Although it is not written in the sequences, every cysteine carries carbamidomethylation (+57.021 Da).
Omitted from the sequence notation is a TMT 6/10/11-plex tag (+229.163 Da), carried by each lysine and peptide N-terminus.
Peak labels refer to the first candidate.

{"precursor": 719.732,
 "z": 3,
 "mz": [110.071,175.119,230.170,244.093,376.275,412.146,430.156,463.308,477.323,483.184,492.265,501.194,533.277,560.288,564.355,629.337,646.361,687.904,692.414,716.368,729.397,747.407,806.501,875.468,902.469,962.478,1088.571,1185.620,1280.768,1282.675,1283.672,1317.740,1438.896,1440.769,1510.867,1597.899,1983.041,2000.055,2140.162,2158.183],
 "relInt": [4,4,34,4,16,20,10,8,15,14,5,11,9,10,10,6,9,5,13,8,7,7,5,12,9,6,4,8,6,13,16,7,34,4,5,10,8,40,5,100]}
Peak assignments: 376.275 [y1]; 1510.867 [y8]; 1597.899 [y9]; 560.288 [b3]; 230.170 [whole tag]
Sequence: NTDSPEFKEQFK
Reliability: probable, 90%
Theoretical neutral mass: 2156.1722 Da
Matched intensity: 14%
Bond coverage: 3 of 11
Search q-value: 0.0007
Protein's organism: Homo sapiens
Order not fixed by the main ion series: N1-D3, P5-F11

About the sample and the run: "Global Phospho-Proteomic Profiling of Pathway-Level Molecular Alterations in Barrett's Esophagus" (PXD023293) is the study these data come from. Organism of origin: Homo sapiens. Sample conditions: material: esophageal biopsy; multiplexed: Barrett's esophagus, paired adjacent normal and non-Barrett's control biopsies. Protease: trypsin. Instrument used: Q Exactive HF-X. Multiply charged fragments may be listed at their singly charged m/z, since the data were charge-deconvoluted.